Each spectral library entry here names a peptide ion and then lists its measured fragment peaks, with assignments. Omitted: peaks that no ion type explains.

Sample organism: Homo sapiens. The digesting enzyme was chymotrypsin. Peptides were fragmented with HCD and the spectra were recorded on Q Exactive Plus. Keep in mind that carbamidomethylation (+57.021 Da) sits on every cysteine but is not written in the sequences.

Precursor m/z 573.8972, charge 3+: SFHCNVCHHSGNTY
'110.072' '745' imm(H)
'120.081' '92' imm(F)
'133.043' '78' imm(C(cam))
'136.076' '999' imm(Y)
'182.081' '757' y1
'207.112' '536' a2
'225.098' '56' int(HS)
'235.108' '68' b2
'265.118' '80' y2-H2O
'275.125' '56' int(HH)
'283.128' '229' y2
'298.096' '94' int(HC)
'354.157' '148' b3-H2O
'372.166' '215' b3
'396.161' '72' int(HSGN)
'504.200' '45' a4
'532.196' '66' b4
'590.233' '156' b9^2+
'633.745' '91' b10^2+
'646.237' '70' b5
'653.250' '69' b11-H2O^2+
'662.260' '95' b11^2+
'710.273' '58' b12-H2O^2+
'710.765' '61' b12-NH3^2+
'717.308' '35' a6
'719.281' '545' b12^2+
'734.279' '38' y12-H2O^2+
'734.773' '57' y12-NH3^2+
'743.282' '51' y12^2+
'745.304' '117' b6
'760.800' '117' b13-H2O^2+
'761.291' '163' b13-NH3^2+
'905.329' '60' b7
'1014.404' '41' a8
'1042.385' '86' b8
ID confidence: 99%